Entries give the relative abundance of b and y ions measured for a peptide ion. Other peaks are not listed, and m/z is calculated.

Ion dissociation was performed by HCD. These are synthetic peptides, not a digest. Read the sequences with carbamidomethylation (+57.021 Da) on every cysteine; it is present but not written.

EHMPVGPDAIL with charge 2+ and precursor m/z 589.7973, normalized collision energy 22
mz=467.708 | height=1000 | ann=b9²⁺
mz=934.409 | height=620 | ann=b9
mz=524.250 | height=340 | ann=b10²⁺
mz=132.102 | height=150 | ann=y1
mz=245.186 | height=130 | ann=y2
mz=594.270 | height=110 | ann=b5
mz=1047.493 | height=110 | ann=b10
mz=432.189 | height=100 | ann=b8²⁺
mz=585.324 | height=70 | ann=y6
mz=863.372 | height=60 | ann=b8
mz=398.149 | height=50 | ann=b3
mz=651.292 | height=40 | ann=b6
mz=528.303 | height=30 | ann=y5
mz=267.109 | height=20 | ann=b2
mz=781.445 | height=20 | ann=y8

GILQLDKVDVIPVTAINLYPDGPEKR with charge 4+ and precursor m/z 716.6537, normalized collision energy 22
mz=557.302 | height=1000 | ann=y15³⁺
mz=835.449 | height=940 | ann=y15²⁺
mz=541.316 | height=460 | ann=b10²⁺
mz=597.858 | height=180 | ann=b11²⁺
mz=1081.625 | height=160 | ann=b10
mz=491.782 | height=120 | ann=b9²⁺
mz=594.996 | height=80 | ann=y16³⁺
mz=1194.709 | height=80 | ann=b11
mz=737.388 | height=60 | ann=y13²⁺
mz=982.557 | height=50 | ann=b9
mz=586.331 | height=30 | ann=y5
mz=798.410 | height=30 | ann=y7
mz=171.113 | height=20 | ann=b2
mz=284.197 | height=20 | ann=b3
mz=412.255 | height=20 | ann=b4
mz=525.340 | height=20 | ann=b5
mz=651.346 | height=20 | ann=y11²⁺
mz=686.865 | height=20 | ann=y12²⁺
mz=786.923 | height=20 | ann=y14²⁺
mz=860.806 | height=20 | ann=y23³⁺
mz=891.991 | height=20 | ann=y16²⁺
mz=898.501 | height=20 | ann=y24³⁺
mz=293.669 | height=10 | ann=y5²⁺
mz=399.709 | height=10 | ann=y7²⁺
mz=640.366 | height=10 | ann=b6
mz=646.385 | height=10 | ann=b12²⁺
mz=818.120 | height=10 | ann=y22³⁺

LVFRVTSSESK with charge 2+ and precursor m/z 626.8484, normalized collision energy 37
mz=234.145 | height=1000 | ann=y2
mz=1019.552 | height=730 | ann=b9
mz=147.113 | height=720 | ann=y1
mz=516.329 | height=250 | ann=b4
mz=890.509 | height=240 | ann=b8
mz=1040.537 | height=240 | ann=y9
mz=213.160 | height=200 | ann=b2
mz=1106.584 | height=100 | ann=b10
mz=716.445 | height=90 | ann=b6
mz=570.306 | height=70 | ann=y10²⁺
mz=803.477 | height=70 | ann=b7
mz=537.251 | height=60 | ann=y5
mz=269.129 | height=50 | ann=y5²⁺

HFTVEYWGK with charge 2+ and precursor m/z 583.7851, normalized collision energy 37
mz=285.135 | height=1000 | ann=b2
mz=204.134 | height=680 | ann=y2
mz=390.214 | height=550 | ann=y3
mz=614.293 | height=320 | ann=b5
mz=147.113 | height=260 | ann=y1
mz=553.277 | height=250 | ann=y4
mz=882.436 | height=190 | ann=y7
mz=386.182 | height=170 | ann=b3
mz=682.320 | height=140 | ann=y5
mz=777.357 | height=120 | ann=b6
mz=1029.504 | height=120 | ann=y8
mz=485.251 | height=80 | ann=b4
mz=781.388 | height=60 | ann=y6
mz=1020.457 | height=10 | ann=b8